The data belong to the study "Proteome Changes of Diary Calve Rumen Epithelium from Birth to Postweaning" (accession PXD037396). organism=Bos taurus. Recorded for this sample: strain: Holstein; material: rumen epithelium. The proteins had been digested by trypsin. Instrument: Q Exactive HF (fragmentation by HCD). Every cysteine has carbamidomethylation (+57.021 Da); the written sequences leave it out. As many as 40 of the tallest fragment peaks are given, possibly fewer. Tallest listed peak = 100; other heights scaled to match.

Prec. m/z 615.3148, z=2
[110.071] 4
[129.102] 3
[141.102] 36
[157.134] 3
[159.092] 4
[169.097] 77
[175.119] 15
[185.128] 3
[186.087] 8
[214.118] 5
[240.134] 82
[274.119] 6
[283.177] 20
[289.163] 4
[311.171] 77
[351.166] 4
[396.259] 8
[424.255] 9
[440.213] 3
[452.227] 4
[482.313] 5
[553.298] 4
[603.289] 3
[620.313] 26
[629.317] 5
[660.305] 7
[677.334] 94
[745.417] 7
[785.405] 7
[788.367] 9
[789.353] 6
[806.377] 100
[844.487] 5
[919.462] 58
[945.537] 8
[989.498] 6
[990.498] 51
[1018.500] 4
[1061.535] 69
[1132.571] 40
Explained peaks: a2 141.102, AI-CO internal 157.134, b2 169.097, y1 175.119, AI internal 185.128, AAA internal 214.118, b3 240.134, a4 283.177, y2 289.163, b4 311.171, a5 396.259, b5 424.255, y3 452.227, b6 553.298, y5-NH3 603.289, y5 620.313, y6-NH3 660.305, y6 677.334, y7-H2O 788.367, y7-NH3 789.353, y7 806.377, y8 919.462, y9 990.498, y10 1061.535, y11 1132.571
Top hit: PAAAIEGPAYNR
Confidence in the match: secure, 99%
Modifications: none; Formula: C54H84N16O17; Precursor mass error: -4.1 ppm; Explained intensity: 91%; Bonds covered: 10 of 11; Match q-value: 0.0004; Protein match: Heat shock protein beta-1 (HSPB1, Q3T149); Species: Bos taurus